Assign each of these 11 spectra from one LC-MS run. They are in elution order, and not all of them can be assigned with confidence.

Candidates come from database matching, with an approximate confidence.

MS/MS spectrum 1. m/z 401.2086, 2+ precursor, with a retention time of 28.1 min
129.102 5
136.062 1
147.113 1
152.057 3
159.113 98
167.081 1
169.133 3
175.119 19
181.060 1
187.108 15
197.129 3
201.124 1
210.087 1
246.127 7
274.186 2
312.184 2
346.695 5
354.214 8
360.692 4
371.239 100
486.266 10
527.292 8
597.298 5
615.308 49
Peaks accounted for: a2 at 159.113, internal-PV-CO at 169.133, y1 at 175.119, b2 at 187.108, internal-PV at 197.129, y2 at 274.186, y3-NH3 at 354.214, y3 at 371.239, y4 at 486.266, y5-H2O at 597.298, y5 at 615.308
Peptide candidates:
* SVEDPVR (near certain)

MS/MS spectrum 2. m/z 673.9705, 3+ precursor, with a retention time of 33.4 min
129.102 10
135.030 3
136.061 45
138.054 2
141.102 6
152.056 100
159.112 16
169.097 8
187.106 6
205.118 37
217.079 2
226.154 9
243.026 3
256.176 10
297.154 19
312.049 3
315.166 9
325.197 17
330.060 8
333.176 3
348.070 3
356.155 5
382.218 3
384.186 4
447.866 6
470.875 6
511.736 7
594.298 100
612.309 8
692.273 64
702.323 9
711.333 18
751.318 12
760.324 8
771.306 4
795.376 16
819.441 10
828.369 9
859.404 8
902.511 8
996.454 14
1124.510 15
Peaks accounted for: internal-PA-CO at 141.102, internal-PA at 169.097, y2-H2O at 187.106, y2 at 205.118, internal-PK at 226.154, b2 at 256.176, internal-PAQ at 297.154, y3-H2O at 315.166, b3-H3PO4 at 325.197, y3 at 333.176, internal-PGSN at 356.155, b4-H3PO4 at 382.218, internal-SPAQ at 384.186, b6-H3PO4 at 594.298, b6 at 692.273, b14-H3PO4++ at 711.333, b14-H2O++ at 751.318, b14++ at 760.324, b16-H3PO4++ at 795.376, b8-H3PO4 at 819.441, b17-H3PO4++ at 859.404
Peptide candidates:
* RVS[Phospho]GPDPKPGSNC[Carbamidomethyl]SPAQSV (very likely)

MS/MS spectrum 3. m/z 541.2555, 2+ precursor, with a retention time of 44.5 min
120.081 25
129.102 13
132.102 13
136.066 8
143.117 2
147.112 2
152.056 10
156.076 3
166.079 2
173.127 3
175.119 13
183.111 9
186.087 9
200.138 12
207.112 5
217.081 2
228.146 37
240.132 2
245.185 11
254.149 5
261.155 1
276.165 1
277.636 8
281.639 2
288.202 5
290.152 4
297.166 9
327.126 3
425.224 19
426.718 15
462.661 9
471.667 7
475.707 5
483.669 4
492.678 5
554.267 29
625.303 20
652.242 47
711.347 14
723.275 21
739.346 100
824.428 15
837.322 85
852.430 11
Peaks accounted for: y1 at 132.102, internal-AN at 186.087, b2 at 228.146, y2 at 245.185, b5-H3PO4++ at 277.636, b3-H3PO4 at 297.166, b4-H3PO4 at 425.224, b8-H3PO4++ at 426.718, b8++ at 475.707, b5-H3PO4 at 554.267, b6-H3PO4 at 625.303, b5 at 652.242, b6 at 723.275, b7-H3PO4 at 739.346, b7 at 837.322, b8-H3PO4 at 852.430
Peptide candidates:
* RAS[Phospho]QEANLL (near certain)

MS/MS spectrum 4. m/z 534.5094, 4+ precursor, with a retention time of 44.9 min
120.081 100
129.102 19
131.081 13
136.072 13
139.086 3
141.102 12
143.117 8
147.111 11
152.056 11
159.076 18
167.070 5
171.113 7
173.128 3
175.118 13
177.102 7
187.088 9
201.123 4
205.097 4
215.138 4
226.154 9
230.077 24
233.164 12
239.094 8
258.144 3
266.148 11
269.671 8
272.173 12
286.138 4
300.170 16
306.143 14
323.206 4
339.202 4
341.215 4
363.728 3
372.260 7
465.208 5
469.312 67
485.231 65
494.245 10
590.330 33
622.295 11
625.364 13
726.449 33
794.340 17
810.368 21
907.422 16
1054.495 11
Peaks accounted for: Imm-F at 120.081, y1-H2O at 129.102, a2 at 131.081, y1 at 147.111, b2 at 159.076, internal-GLS at 258.144, y5-H3PO4++ at 269.671, internal-LDG at 286.138, b3 at 306.143, internal-PPK at 323.206, y3 at 372.260, y4 at 469.312, y6-H3PO4 at 625.364, y7 at 810.368
Peptide candidates:
* TGFLGEHGQLDGLSSS[Phospho]PPKK (very likely)

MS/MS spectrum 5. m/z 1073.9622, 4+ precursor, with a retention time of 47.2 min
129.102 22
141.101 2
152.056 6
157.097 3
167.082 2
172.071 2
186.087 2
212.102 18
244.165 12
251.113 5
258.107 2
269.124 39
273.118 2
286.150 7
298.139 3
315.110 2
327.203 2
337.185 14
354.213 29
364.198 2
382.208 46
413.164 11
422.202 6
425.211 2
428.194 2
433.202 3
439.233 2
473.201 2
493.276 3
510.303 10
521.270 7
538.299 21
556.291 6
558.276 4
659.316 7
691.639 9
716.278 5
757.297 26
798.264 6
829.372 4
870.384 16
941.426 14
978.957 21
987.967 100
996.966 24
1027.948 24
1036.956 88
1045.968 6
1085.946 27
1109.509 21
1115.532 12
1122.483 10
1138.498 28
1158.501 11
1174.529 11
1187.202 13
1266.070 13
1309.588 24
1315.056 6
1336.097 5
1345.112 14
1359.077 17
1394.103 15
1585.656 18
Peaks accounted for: y1-H2O at 129.102, b13++ at 757.297, b17++ at 941.426
Peptide candidates:
* GSRDC[Carbamidomethyl]SVC[Carbamidomethyl]FESEVIAALVPC[Carbamidomethyl]GHN[Deamidated]LFC[Carbamidomethyl]M[Oxidation]EC[Carbamidomethyl]ANRIC[Carbamidomethyl]EK (long shot)
* GSRDC[Carbamidomethyl]SVC[Carbamidomethyl]FESEVIAALVPC[Carbamidomethyl]GHNLFC[Carbamidomethyl]M[Oxidation]EC[Carbamidomethyl]AN[Deamidated]RIC[Carbamidomethyl]EK (long shot)

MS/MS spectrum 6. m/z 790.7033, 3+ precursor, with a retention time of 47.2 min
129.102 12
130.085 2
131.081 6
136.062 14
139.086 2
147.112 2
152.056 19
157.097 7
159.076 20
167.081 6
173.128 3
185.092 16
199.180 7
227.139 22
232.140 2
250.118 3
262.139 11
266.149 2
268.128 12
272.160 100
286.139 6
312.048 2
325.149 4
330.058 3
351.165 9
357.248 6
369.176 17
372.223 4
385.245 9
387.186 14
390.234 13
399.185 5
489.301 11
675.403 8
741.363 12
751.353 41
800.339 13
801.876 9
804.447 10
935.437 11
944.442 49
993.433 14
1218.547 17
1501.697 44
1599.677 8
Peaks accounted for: y1-H2O at 129.102, y1-NH3 at 130.085, a2 at 131.081, y1 at 147.112, internal-PS-CO at 157.097, b2 at 159.076, internal-PS-H2O at 167.081, internal-PS at 185.092, y2 at 262.139, internal-PST-H2O at 268.128, b3 at 272.160, internal-PST at 286.139, a4 at 357.248, y3-H2O at 372.223, b4 at 385.245, internal-PSTT at 387.186, y3 at 390.234, internal-PSVD at 399.185, y4 at 489.301, y6 at 675.403, y14-H3PO4++ at 751.353, y14++ at 800.339, y15-H3PO4++ at 801.876, y7 at 804.447, y18-H3PO4++ at 944.442, y18++ at 993.433, y11-H3PO4 at 1218.547, y14-H3PO4 at 1501.697, y14 at 1599.677
Peptide candidates:
* SAIIPSTTPSVDS[Phospho]DDESVVKDK (likely)
* SAIIPSTTPS[Phospho]VDSDDESVVKDK (long shot)

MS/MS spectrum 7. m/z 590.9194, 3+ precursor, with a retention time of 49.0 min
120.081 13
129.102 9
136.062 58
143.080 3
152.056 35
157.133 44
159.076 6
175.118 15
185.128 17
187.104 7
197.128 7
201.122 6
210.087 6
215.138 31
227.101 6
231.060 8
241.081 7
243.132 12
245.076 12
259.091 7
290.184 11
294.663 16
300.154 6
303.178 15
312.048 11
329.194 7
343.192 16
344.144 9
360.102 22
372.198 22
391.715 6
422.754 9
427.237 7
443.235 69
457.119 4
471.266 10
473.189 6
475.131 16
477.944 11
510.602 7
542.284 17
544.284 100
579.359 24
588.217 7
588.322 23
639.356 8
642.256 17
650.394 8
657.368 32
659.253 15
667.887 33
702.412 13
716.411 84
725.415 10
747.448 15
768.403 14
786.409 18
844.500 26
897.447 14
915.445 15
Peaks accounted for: a2 at 157.133, y1 at 175.118, b2 at 185.128, b3 at 300.154, y2 at 303.178, internal-LDD at 344.144, internal-DDE at 360.102, y3-H3PO4 at 372.198, y4-H3PO4 at 443.235, internal-LDDE at 473.189, internal-DDED at 475.131, y5-H3PO4 at 544.284, y5 at 642.256, y6-H3PO4 at 657.368, b6 at 659.253, y7-H3PO4 at 786.409, y8-H3PO4 at 915.445
Peptide candidates:
* ALDDEDVEELTAS[Phospho]QR (near certain)

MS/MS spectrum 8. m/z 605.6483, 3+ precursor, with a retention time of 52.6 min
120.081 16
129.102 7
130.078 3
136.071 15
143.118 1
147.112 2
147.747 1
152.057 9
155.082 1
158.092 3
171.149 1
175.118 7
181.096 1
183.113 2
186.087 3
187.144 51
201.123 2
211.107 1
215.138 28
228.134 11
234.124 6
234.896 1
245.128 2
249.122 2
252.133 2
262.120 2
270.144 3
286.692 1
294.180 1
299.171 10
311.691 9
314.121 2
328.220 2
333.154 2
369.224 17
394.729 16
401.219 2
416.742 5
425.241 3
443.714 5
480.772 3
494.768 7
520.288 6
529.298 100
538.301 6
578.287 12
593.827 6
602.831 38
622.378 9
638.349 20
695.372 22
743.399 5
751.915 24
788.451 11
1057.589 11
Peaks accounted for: Imm-F at 120.081, y1-NH3 at 158.092, y1 at 175.118, internal-NA at 186.087, a2 at 187.144, b2 at 215.138, internal-LN at 228.134, internal-FP at 245.128, internal-PTA-H2O at 252.133, internal-PTA at 270.144, internal-LNA at 299.171, y5++ at 311.691, b3 at 328.220, internal-NAF at 333.154, y3 at 369.224, y7-H3PO4++ at 394.729, b4-NH3 at 425.241, y7++ at 443.714, y9-H3PO4++ at 480.772, y10-H3PO4++ at 529.298, y10++ at 578.287, y11-H3PO4++ at 602.831, y5 at 622.378, y12-H3PO4++ at 638.349, y13-H3PO4++ at 695.372, y14-H3PO4++ at 751.915, y7-H3PO4 at 788.451, y10-H3PO4 at 1057.589
Peptide candidates:
* TLLNAFPTAPS[Phospho]PRPPR (near certain)

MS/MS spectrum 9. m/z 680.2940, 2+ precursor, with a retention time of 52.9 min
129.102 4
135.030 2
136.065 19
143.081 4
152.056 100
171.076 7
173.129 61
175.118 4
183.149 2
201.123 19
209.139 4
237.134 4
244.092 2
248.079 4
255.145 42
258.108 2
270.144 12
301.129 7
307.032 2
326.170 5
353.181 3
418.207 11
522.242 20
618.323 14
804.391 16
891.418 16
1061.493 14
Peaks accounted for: a2 at 173.129, b2 at 201.123, y2-H2O at 237.134, y2 at 255.145, b3-H3PO4 at 270.144, internal-YH at 301.129, y3 at 418.207, y5 at 618.323, y7 at 804.391, y8 at 891.418, y10-H3PO4 at 1061.493
Peptide candidates:
* SLS[Phospho]TSGESLYHV (very likely)

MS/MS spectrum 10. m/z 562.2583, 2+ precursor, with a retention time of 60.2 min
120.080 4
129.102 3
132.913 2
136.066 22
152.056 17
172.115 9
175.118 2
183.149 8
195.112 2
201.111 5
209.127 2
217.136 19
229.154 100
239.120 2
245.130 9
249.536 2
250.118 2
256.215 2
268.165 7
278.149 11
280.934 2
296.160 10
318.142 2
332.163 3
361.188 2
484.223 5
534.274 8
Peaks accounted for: none
Peptide candidates: unassigned

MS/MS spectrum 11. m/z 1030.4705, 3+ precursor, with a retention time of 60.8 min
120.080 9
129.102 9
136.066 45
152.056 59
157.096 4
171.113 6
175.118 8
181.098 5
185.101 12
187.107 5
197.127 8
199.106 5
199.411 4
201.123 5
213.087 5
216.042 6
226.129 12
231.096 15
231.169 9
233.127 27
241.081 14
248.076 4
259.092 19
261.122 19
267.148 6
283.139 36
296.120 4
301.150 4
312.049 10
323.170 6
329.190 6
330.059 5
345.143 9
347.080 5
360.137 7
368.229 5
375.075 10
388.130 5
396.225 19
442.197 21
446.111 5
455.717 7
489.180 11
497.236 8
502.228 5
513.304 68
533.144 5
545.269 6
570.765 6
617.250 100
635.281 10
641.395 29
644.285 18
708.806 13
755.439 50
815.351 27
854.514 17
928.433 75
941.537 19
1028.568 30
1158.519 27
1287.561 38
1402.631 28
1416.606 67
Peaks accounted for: internal-PT-CO at 171.113, internal-PT-H2O at 181.098, internal-SV at 187.107, internal-PT at 199.106, internal-IS at 201.123, internal-DP at 213.087, Imm-Y(ph) at 216.042, b2-H2O at 226.129, internal-TE at 231.096, y2 at 231.169, internal-EE-H2O at 241.081, internal-EE at 259.092, internal-PGQ at 283.139, internal-SVN at 301.150, internal-MY[Phospho]-CO at 347.080, internal-TEE at 360.137, internal-MY[Phospho] at 375.075, internal-EEE at 388.130, internal-PGQL at 396.225, internal-AMY[Phospho] at 446.111, b8-H2O++ at 455.717, internal-TEEE at 489.180, b4 at 502.228, y5 at 513.304, internal-SAMY[Phospho] at 533.144, b10-H2O++ at 570.765, b5 at 617.250, b11-H2O++ at 635.281, y6 at 641.395, b11++ at 644.285, b12++ at 708.806, y7 at 755.439, b7 at 815.351, y8 at 854.514, b8 at 928.433, y9 at 941.537, y10 at 1028.568, b10 at 1158.519, b11 at 1287.561, y12 at 1402.631, b12 at 1416.606
Peptide candidates:
* SREEDPTLTEEEISAMY[Phospho]SSVNKPGQLV (toss-up)
* SREEDPTLTEEEIS[Phospho]AMYSSVNKPGQLV (toss-up)

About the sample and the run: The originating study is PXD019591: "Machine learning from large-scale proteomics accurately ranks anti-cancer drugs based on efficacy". Organism(s): Homo sapiens. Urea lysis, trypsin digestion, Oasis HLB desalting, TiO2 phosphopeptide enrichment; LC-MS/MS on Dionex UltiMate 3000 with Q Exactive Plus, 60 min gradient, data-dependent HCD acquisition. Experimental condition: material: cancer cell line. Protein digestion was performed with trypsin. Spectra from Q Exactive Plus.